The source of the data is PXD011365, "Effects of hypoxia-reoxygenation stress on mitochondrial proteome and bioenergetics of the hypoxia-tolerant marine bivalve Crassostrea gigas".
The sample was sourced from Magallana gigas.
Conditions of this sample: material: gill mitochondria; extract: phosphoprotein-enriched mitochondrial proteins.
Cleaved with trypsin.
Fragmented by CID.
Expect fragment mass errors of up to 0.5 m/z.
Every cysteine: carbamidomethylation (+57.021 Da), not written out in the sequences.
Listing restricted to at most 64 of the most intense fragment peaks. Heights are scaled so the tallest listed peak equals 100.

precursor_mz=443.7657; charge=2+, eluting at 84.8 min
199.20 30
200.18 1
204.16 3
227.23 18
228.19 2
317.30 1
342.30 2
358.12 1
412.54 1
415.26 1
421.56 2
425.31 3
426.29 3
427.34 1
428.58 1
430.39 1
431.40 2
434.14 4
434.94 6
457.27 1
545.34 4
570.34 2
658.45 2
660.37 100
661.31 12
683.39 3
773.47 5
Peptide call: LIDDLIGK 0.98
PTMs: none
Formula: C40H71N9O13
Precursor error: -0.3 ppm
Share of listed intensity explained: 87%
Bond coverage: 6 of 7
Observed mass: 885.517 Da
Residues the ladder does not order: G7-K8
Assignments: y6 = 660.37 | a2 = 199.20 | b2 = 227.23 | y6 13C = 661.31 | p-H2O^2 = 434.94 | y7 = 773.47 | y5 = 545.34 | b6 = 683.39 | y2 = 204.16 | b3 = 342.30 | b5 = 570.34 | b4 = 457.27